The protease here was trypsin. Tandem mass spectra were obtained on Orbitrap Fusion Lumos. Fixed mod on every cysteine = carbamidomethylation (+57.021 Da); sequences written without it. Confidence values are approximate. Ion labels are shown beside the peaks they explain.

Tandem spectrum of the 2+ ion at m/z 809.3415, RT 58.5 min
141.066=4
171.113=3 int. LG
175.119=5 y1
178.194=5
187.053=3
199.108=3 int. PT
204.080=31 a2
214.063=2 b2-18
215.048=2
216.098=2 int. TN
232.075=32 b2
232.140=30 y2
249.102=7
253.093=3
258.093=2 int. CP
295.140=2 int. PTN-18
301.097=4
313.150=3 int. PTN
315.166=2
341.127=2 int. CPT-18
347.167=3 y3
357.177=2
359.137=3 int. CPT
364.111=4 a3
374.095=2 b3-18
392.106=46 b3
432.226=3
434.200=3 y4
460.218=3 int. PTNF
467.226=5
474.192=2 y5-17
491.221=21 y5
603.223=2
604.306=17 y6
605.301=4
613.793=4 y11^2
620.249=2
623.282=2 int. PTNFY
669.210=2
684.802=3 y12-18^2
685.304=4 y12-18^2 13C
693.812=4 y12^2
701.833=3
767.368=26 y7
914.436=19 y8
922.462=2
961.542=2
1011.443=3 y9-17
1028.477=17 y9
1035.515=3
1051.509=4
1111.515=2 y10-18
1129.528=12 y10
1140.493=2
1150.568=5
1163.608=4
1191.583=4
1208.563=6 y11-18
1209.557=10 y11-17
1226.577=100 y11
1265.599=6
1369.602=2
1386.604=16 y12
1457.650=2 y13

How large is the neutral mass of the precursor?
Take the m/z, subtract 1.00728, multiply what remains by 2, and you get 1616.668 Da.

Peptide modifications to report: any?
Modifications to report: none.

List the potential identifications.
CACPTNFYLGSDGR, 99%
Apparently also in the isolation window: LTHDVELNLDYER (2+, m/z 808.90): b4 467.226; b8 922.462; y8 1051.509; b10 1150.568; y10 1265.599